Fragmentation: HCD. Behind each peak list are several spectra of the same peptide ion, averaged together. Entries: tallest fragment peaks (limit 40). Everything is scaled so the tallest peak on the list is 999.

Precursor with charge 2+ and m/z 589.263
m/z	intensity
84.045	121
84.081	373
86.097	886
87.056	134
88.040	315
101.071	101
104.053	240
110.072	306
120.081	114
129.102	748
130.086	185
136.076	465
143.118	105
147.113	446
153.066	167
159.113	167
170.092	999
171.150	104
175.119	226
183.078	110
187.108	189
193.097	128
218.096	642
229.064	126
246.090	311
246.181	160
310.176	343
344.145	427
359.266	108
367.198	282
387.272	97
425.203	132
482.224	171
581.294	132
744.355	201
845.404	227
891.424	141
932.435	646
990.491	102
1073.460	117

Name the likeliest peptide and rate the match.
NMSTYVD(cam)YK
Reliability: firm, 99%

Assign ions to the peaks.
84.081 is imm K-NH3; 87.056 is a1; 104.053 is imm M; 129.102 is y1-H2O; 130.086 is y1-NH3; 136.076 is imm Y; 147.113 is y1; 218.096 is a2; 229.064 is b2-NH3; 246.090 is b2; 310.176 is y2; 482.224 is y3; 581.294 is y4; 744.355 is y5; 845.404 is y6; 932.435 is y7

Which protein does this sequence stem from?
Outer membrane porin N (ompN, P77747), residues 339 to 347 (other genes whose proteins hold it: 1).